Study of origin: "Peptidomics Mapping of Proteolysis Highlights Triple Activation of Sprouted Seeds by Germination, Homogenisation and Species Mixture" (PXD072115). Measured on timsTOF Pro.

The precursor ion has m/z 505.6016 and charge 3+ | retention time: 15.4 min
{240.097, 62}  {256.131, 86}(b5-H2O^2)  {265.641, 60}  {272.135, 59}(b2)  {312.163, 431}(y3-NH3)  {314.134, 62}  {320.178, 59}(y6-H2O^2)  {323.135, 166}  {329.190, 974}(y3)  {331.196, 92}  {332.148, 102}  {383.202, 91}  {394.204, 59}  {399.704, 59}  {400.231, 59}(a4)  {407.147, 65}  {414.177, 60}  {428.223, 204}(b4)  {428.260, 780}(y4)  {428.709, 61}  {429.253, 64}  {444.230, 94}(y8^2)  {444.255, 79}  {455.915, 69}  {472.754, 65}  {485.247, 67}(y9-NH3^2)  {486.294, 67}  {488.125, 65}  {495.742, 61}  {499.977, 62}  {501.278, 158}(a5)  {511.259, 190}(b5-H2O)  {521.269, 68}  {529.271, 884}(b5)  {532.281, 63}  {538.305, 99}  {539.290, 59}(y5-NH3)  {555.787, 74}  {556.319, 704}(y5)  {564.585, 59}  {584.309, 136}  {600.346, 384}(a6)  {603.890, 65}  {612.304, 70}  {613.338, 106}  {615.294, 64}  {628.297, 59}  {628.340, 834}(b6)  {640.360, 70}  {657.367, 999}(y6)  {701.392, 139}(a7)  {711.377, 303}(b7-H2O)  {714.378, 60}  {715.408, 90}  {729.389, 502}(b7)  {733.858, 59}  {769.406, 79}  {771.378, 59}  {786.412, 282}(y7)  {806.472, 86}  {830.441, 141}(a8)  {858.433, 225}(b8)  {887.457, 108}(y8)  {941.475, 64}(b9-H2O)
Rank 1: DRGVTVTETQVPGR, probability 0.99
Mods: none
Formula: C62H107N21O23
Calculated monoisotopic mass: 1513.7849 Da
Matched intensity: 76%
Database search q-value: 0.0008
Protein's organism: Cicer arietinum
Measured neutral mass: 1513.783 Da
Residues the ladder does not order: D1-R2, G3-V4, P12-R14